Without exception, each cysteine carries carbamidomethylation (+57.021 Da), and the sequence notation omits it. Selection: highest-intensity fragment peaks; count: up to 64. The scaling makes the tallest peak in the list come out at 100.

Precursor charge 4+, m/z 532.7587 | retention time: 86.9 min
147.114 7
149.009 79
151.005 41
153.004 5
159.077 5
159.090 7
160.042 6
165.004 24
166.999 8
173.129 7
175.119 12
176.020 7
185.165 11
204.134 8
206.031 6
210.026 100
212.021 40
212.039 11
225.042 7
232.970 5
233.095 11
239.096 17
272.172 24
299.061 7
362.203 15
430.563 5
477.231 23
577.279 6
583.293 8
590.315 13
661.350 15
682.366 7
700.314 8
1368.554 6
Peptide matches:
- DTEHDSVKQLQDAALDGTGK	fairly high
Modifications: none
Molecular formula: C87H142N26O36
Monoisotopic mass: 2127.0080 Da
Bonds covered: 7 of 19
Source protein: Uncharacterized protein (LtaPh_1500700, A0A640KBX9)
Order not fixed by the main ion series: D1-L10, Q11-A13, G17-T18
Peaks accounted for:
| m/z | ion |
|---|---|
| 147.114 | y(1) |
| 204.134 | y(2) |
| 362.203 | y(4) |
| 477.231 | y(5) |
| 590.315 | y(6) |
| 661.350 | y(7) |
| 577.279 | b(10)^2 |

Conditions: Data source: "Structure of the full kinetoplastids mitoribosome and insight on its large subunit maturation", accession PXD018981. The study covers Leishmania tarentolae and Trypanosoma cruzi cruzi. Enzymatic digestion was performed using trypsin. The instrument used was Q Exactive.